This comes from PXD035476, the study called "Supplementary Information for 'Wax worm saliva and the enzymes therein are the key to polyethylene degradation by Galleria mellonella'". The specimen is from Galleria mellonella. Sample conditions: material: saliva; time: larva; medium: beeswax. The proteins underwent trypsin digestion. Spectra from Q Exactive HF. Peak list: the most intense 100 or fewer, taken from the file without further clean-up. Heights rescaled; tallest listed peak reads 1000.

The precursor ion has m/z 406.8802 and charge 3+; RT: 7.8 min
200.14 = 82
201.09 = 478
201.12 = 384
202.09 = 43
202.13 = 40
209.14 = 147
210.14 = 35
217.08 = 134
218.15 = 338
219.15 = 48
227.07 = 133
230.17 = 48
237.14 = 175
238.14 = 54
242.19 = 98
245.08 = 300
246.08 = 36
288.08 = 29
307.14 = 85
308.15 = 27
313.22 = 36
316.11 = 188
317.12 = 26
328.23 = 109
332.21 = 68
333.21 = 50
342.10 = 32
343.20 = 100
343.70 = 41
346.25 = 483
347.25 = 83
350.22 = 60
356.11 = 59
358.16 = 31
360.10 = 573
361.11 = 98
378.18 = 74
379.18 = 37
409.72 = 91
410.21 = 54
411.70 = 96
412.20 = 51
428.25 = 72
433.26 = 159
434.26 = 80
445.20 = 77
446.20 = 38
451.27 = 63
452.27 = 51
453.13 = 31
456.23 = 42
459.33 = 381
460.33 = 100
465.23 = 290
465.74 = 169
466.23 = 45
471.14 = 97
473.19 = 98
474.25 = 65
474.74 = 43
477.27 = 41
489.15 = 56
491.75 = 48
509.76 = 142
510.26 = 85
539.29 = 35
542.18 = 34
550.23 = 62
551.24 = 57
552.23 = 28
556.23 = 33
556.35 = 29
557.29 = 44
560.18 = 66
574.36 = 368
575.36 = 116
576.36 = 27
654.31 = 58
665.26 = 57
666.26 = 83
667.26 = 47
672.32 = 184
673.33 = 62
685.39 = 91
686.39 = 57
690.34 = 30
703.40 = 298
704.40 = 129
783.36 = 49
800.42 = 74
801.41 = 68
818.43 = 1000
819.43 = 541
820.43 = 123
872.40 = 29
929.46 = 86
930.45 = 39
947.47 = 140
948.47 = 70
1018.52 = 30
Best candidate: SIAEDEDIKAK
Confidence: very high, 99%
Monoisotopic mass: 1217.6139 Da; Measured neutral mass: 1217.619 Da
Annotation: {"218.15": "y_2", "346.25": "y_3", "459.33": "y_4", "230.17": "y_4++", "574.36": "y_5", "703.40": "y_6", "818.43": "y_7", "409.72": "y_7++", "947.47": "y_8", "509.76": "y_9++", "201.12": "b_2", "200.14": "y_2-H2O", "328.23": "y_3-H2O", "556.35": "y_5-H2O", "685.39": "y_6-H2O", "343.20": "y_6-H2O++", "800.42": "y_7-H2O", "801.41": "y_7-NH3", "929.46": "y_8-H2O", "465.23": "y_8-H2O++", "557.29": "y_10-H2O++", "201.09": "int. AE", "217.08": "int. ED-CO", "227.07": "int. ED-H2O", "242.19": "int. IK", "245.08": "int. ED", "313.22": "int. IKA", "316.11": "int. AED", "342.10": "int. DED-H2O", "358.16": "int. EDI", "360.10": "int. DED", "428.25": "int. DIKA", "473.19": "int. DEDI", "489.15": "int. EDED", "202.09": "int. AE iso1", "202.13": "b_2 iso1", "219.15": "y_2 iso1", "246.08": "int. ED iso1", "317.12": "int. AED iso1", "343.70": "y_6-H2O++ iso1", "347.25": "y_3 iso1", "361.11": "int. DED iso1", "460.33": "y_4 iso1", "465.74": "y_8-H2O++ iso1", "466.23": "y_8-H2O++ iso2", "510.26": "y_9++ iso1", "575.36": "y_5 iso1", "576.36": "y_5 iso2", "686.39": "y_6-H2O iso1", "704.40": "y_6 iso1", "819.43": "y_7 iso1", "820.43": "y_7 iso2", "948.47": "y_8 iso1"}